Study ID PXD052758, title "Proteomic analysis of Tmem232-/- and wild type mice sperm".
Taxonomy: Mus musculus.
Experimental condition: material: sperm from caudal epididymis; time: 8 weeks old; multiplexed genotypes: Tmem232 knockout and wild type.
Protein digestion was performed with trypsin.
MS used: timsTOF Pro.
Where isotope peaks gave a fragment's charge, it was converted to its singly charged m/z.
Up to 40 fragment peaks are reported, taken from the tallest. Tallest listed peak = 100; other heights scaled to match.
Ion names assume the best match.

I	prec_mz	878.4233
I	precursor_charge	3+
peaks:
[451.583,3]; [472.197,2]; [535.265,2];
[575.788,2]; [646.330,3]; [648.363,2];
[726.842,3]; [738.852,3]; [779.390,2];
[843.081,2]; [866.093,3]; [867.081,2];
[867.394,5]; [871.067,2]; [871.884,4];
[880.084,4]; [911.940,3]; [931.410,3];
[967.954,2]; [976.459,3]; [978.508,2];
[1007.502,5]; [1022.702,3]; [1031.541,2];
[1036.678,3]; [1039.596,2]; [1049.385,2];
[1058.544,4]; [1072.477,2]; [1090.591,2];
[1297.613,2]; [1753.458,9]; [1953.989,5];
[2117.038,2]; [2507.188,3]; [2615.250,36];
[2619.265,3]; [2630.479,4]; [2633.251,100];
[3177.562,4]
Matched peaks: y5 535.265, y6 +L 648.363, y7 +M 779.390, y9 +DI 1007.502, y11²⁺ +HF 646.330, y18²⁺ 1058.544, b8 931.410, y16-NH3²⁺ 911.940, p 2633.251
Top candidate: ESSDVYLHLNPSHFDIMLTETGK
Conf.: probable, 90%
Chemical formula: C116H177N29O39S | Precursor mass error: +0.1 ppm | Explained intensity: 49% | Cleavages seen: 7 of 22 | From protein: Hyaluronidase PH-20 (Spam1, P48794) | Organism: Mus musculus | Precursor neutral mass: 2632.248 Da